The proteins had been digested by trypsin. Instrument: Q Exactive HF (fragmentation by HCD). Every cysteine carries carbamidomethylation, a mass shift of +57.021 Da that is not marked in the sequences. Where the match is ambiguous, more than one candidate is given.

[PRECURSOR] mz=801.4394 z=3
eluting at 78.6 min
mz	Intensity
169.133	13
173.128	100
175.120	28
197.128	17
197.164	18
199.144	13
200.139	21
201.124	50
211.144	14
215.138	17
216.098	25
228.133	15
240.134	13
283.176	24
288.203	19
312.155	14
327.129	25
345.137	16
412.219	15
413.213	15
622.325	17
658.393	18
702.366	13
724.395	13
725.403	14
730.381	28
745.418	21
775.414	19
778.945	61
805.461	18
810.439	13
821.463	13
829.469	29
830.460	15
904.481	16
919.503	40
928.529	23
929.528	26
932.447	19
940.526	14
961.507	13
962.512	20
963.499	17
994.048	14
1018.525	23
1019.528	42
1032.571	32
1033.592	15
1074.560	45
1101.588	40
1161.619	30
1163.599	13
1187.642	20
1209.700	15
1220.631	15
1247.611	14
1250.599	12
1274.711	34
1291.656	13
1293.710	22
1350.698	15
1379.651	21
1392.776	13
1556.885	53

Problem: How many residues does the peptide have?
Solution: Peptide length = 21 residues.

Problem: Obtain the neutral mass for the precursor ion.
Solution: Multiplying (m/z − 1.00728) by 3 gives a neutral mass of 2401.296 Da.

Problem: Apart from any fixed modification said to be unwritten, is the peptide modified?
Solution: No reportable modification.

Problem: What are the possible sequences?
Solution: TVSQESLTPGKLEINFEQLLR (99%)

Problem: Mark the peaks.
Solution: 173.128 = a2+, 175.120 = y1+, 197.128 = LT-H2O internal, 200.139 = IN-CO internal, 201.124 = b2+, 215.138 = LT internal, 216.098 = SQ internal, 228.133 = IN internal, 283.176 = PGK internal, 288.203 = y2+, 658.393 = y5+, 778.945 = y13++, 805.461 = y6+, 829.469 = y14++, 919.503 = y7+, 929.528 = y16++, 994.048 = y17++, 1101.588 = y19++, 1161.619 = y9+, 1274.711 = y10+, 1556.885 = y13+

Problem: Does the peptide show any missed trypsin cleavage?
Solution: Missed sites: 1, after K11.